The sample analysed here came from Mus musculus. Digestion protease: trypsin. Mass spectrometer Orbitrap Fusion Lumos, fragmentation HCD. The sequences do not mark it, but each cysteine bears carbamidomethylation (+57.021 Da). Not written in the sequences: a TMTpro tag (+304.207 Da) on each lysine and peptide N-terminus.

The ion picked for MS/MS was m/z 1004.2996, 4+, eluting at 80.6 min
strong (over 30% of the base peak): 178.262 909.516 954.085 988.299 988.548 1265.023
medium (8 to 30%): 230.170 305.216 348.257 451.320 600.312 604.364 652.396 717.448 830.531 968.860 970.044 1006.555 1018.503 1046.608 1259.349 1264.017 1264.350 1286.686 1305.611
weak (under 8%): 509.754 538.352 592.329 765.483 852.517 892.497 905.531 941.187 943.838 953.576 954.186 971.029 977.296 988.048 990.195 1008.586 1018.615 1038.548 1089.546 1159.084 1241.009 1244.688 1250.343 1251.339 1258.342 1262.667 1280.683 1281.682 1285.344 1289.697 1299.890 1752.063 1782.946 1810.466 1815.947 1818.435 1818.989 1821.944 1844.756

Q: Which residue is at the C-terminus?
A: Lysine, symbol K.

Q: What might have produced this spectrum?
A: GLEILTDM[+15.9949]SRPVQLSDRETLLNSATTSLNSK [99%]

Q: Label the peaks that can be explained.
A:
mz,ion
988.548,p-64^4 isotope
988.299,p-64^4
451.320,y1
970.044,y15^2
652.396,y3
1046.608,b7
717.448,b4
604.364,b3
305.216,whole tag
830.531,b5
852.517,y5
538.352,y2
953.576,y6
990.195,y24^3
1289.697,y21^2
1818.435,y30-17^2
1281.682,b9 isotope
1280.683,b9
1038.548,b16^2
941.187,y23^3
1262.667,b9-18
765.483,y4
1018.615,a7

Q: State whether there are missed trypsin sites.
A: Total missed: 1 (after R17).

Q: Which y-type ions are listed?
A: y1, y2, y3, y4, y5, y6, y15, y21, y23 and y24.

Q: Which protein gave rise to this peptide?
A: T-complex protein 1 subunit delta (Cct4, P80315), residues 144 to 174.